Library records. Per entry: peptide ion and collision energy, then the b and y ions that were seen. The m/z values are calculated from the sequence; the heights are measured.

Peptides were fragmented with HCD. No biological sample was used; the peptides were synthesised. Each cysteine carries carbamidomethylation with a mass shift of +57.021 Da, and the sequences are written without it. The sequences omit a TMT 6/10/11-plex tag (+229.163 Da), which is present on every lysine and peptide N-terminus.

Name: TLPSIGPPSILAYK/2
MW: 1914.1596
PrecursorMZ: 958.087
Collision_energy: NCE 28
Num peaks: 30
331.218 23 b1
376.276 18 y1
444.302 100 b2
539.339 17 y2
541.355 2 b3
559.345 7 y8 2+
587.855 5 y9 2+
610.376 15 y3
628.387 11 b4
644.397 1 y10 2+
723.460 13 y4
736.440 18 y12 2+
741.471 36 b5
792.982 9 y13 2+
798.492 26 b6
836.544 2 y5
895.545 1 b7
923.576 1 y6
1020.629 4 y7
1079.630 2 b9
1117.682 19 y8
1174.703 30 y9
1192.714 4 b10
1287.787 3 y10
1305.798 4 b11
1374.819 2 y11
1376.835 4 b12
1471.872 27 y12
1539.898 2 b13
1584.956 2 y13

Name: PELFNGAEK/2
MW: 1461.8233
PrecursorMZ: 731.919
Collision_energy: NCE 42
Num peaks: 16
327.223 3 b1
376.276 53 y1
456.266 100 b2
505.318 18 y2
569.350 39 b3
576.355 10 y3
633.377 23 y4
716.418 19 b4
747.420 19 y5
830.461 14 b5
887.482 10 b6
894.488 14 y6
958.520 7 b7
1007.572 7 y7
1087.562 4 b8
1136.615 2 y8

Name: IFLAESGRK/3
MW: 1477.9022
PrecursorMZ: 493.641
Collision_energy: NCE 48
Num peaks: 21
266.692 2 y2 2+
295.203 4 y3 2+
338.719 25 y4 2+
343.254 98 b1
376.276 64 y1
403.240 2 y5 2+
438.759 4 y6 2+
490.323 100 b2
495.301 4 y7 2+
552.324 1 b8 2+
568.835 8 y8 2+
589.398 1 y3
603.407 50 b3
674.444 20 b4
676.430 6 y4
803.486 5 b5
805.473 2 y5
876.510 6 y6
947.540 2 b7
989.594 3 y7
1136.662 4 y8